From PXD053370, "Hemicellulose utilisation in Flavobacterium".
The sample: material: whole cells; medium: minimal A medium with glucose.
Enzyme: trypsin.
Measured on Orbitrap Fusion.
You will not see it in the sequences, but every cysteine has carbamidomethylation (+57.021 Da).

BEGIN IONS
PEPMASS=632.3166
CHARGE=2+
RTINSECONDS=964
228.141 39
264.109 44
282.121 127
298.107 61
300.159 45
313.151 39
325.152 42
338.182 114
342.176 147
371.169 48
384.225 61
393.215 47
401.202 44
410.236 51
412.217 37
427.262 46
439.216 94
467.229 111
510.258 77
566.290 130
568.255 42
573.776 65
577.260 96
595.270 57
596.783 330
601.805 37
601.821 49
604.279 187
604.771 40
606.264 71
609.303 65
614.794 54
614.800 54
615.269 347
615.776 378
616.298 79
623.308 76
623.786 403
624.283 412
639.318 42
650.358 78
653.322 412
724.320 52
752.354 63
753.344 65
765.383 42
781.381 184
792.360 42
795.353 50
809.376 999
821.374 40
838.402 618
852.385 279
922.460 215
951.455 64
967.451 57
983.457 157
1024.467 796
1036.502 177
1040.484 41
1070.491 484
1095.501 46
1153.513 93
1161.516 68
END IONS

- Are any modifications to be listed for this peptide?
  No, nothing to report.

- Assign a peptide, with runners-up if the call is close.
  1) LNNIGNQAYEK: 0.99

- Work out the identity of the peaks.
  439.22 y(3); 510.26 y(4); 752.35 y(6); 809.38 y(7); 922.46 y(8); 1036.50 y(9); 342.18 b(3); 325.15 b(3)-NH3; 609.30 b(6)-NH3; 623.31 p-H2O++; 371.17 int. GNQA
Likely co-fragmented peptide: GHSMSDAQLYR, 2+, precursor 632.79. Ions: 282.12 b(3); 338.18 y(2); 650.36 y(5); 765.38 y(6); 983.46 y(8); 1070.49 y(9)